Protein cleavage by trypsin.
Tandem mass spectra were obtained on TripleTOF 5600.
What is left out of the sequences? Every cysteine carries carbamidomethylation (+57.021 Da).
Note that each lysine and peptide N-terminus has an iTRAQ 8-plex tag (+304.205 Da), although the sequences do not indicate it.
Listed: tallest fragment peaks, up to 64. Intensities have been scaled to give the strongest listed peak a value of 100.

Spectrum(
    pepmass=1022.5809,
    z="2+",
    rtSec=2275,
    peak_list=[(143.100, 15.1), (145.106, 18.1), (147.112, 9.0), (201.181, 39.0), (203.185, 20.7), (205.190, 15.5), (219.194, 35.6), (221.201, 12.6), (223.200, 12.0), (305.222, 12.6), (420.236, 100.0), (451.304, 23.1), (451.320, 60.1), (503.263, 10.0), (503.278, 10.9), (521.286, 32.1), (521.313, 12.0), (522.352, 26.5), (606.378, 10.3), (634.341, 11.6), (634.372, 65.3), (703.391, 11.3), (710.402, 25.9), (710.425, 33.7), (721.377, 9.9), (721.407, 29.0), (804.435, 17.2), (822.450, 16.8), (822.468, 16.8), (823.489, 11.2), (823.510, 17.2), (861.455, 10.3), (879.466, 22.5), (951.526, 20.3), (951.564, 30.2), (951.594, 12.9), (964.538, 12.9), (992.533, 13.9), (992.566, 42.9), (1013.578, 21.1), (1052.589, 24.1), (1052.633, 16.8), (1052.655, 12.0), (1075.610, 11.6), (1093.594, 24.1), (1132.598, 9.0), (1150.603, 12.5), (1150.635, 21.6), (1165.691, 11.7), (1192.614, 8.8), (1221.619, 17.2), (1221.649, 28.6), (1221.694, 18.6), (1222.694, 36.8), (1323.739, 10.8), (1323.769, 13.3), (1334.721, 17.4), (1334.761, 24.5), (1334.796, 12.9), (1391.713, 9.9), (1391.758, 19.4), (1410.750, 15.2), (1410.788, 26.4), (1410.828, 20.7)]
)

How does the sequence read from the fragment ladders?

The precursor ion (m/z 1022.5809, charge 2+) has a neutral mass of 2043.147 Da.

y ions in order from the C-terminus, measured from water plus a proton (19.018):
y1 451.320: +432.302 = K(+304.21)
y2 522.352: +71.032 = A
y4 710.425: +188.073 = a gap that may be G + M, or S + T (this step gives no order)
y5 823.510: +113.085 = L/I
y ion 951.564: +128.054 = a gap that may be Q, or A + G (this step gives no order)
y ion 1165.691: +214.127 = a gap that may be L/I + T (this step gives no order)
y ion 1222.694: +57.003 = G
y ion 1410.788: +188.094 = a gap that may be S + T (this step gives no order)
From the final y ion to the whole peptide (MH+): 633.37 = a stretch that the mass alone does not identify

b series (read from the N-terminus; start 1.007, a proton):
b1 420.236: +419.229 = D with the terminal +304.21
b2 521.286: +101.050 = T
b3 634.372: +113.086 = L/I
b4 721.407: +87.035 = S
b5 822.450: +101.043 = T
b6 879.466: +57.016 = G
b7 992.566: +113.100 = L/I
b9 1150.635: +158.069 = a gap that may be A + S, or G + T (this step gives no order)
b11 1334.761: +184.126 = a gap that may be A + L/I (this step gives no order)

b 992.566 plus y 951.564 differs from the neutral mass plus two protons by 101.03 = T
b 1150.635 plus y 951.564 differs from the neutral mass plus two protons by 57.04 = G
b 1150.635 plus y 823.510 differs from the neutral mass plus two protons by 71.02 = A

Combined: DTLSTGLTGAL[gap 188.073]AK. These steps give only the mass of each gap. I and L are not distinguished.

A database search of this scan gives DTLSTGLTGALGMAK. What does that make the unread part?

GM accounts for the 188.073 gap (calc. 188.062).
Whole peptide: calculated 2043.150 Da, measured 2043.147.

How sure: near certain
Fragment assignments:
ion	m/z
y1	451.320
y2	522.352
y4	710.425
y5	823.510
y7	951.564
y8	1052.589
y9	1165.691
y10	1222.694
y11	1323.769
y12	1410.788
b1	420.236
b2	521.286
b3	634.372
b4	721.407
b5	822.450
b6	879.466
b7	992.566
b8	1093.594
b9	1150.635
b10	1221.649
b11	1334.761
b12	1391.758
b2-H2O	503.278
b4-H2O	703.391
b5-H2O	804.435
b6-H2O	861.455
b8-H2O	1075.610
b9-H2O	1132.598
a3	606.378
prec-H2O^2	1013.578